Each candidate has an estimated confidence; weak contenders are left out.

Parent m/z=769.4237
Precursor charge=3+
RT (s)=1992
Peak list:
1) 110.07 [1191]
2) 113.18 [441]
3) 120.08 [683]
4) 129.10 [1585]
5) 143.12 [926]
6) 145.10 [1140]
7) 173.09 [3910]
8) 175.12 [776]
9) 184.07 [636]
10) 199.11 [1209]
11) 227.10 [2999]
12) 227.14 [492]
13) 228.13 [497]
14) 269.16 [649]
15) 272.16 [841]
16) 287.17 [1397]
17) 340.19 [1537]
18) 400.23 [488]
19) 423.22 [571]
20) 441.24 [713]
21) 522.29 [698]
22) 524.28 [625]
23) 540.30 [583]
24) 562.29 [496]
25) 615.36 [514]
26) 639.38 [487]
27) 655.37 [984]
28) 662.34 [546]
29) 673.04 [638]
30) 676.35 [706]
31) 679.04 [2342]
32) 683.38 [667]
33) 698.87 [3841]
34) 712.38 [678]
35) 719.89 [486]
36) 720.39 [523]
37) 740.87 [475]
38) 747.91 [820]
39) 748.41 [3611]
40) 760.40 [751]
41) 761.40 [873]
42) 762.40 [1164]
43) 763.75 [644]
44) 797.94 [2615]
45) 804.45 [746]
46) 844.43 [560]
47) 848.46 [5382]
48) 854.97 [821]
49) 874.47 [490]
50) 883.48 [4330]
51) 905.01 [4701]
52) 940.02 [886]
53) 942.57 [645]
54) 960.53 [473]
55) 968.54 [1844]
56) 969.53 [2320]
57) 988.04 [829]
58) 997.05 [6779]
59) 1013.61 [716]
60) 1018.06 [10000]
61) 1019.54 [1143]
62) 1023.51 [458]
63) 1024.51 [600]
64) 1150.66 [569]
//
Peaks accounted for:
1018.06,y18^2+
848.46,y15^2+
905.01,y16^2+
173.09,b2
698.87,y12^2+
748.41,y13^2+
227.10,internal PE
797.94,y14^2+
679.04,y18^3+
969.53,y17^2+
340.19,internal PEL
199.11,internal PE-CO
145.10,a2
272.16,b3
175.12,y1
441.24,internal PELT
763.75,precursor-NH3^3+
540.30,internal PELTV
639.38,internal PELTVV
960.53,y17-H2O^2+
Likeliest peptide: TAVPELTVVPVEETRPGWVAR
Estimated confidence: 0.90
Mods: none | Molecular formula: C104H168N28O31 | Precursor mass error: +2.7 ppm | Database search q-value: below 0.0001 | Protein's organism: Akkermansia muciniphila | Observed mass: 2305.249 Da | Order not shown by the fragments: T1-A2, P10-A20

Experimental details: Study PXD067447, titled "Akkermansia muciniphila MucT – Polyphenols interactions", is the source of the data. This one is from Akkermansia muciniphila ATCC BAA-835. The sample: strain: MucT (ATCC BAA-835); material: cells; medium: basal medium; treatment: vehicle control; time: 12 h. The proteins had been digested by trypsin. Instrument: Orbitrap Exploris 480; fragmentation: HCD.